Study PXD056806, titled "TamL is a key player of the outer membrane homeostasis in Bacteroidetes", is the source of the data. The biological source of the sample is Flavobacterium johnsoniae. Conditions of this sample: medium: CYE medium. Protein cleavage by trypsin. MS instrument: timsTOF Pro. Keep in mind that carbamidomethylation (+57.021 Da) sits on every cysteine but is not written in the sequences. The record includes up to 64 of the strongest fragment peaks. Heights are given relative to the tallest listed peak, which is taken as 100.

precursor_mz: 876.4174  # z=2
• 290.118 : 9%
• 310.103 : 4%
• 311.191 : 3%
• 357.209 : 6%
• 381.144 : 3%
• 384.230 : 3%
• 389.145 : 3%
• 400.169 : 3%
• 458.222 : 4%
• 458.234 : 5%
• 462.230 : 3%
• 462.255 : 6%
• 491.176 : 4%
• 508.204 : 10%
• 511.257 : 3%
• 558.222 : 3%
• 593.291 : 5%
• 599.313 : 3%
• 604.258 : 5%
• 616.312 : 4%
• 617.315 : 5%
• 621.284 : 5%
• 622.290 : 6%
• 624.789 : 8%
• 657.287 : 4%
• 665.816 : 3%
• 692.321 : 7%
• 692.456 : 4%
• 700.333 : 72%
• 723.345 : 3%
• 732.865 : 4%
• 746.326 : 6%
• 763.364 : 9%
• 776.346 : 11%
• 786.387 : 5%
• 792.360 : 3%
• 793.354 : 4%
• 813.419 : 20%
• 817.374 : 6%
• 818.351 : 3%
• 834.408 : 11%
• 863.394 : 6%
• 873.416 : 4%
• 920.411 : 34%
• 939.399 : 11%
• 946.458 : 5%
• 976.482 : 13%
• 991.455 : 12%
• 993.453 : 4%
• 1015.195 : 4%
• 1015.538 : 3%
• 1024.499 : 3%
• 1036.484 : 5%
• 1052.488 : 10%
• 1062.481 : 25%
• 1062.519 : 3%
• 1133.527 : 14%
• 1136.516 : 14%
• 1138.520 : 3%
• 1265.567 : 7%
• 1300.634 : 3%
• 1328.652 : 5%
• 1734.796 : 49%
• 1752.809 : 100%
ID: MSAVVQCYLPGNEGAR [90%]
Intensity explained: 28% | Bond coverage: 5 of 15 | Protein match: beta-glucosidase (SAMN05444388_101370, A0A1M5GE14) | Observed mass: 1750.820 Da
Marked peaks: b3 = 290.118; int SAVV = 357.209; b6 = 616.312; y7 = 700.333; y13-NH3(2+) = 723.345; b7 = 776.346; y8 = 813.419; b8 = 939.399; y9 = 976.482; a9 = 1024.499; b9 = 1052.488; y10 = 1136.516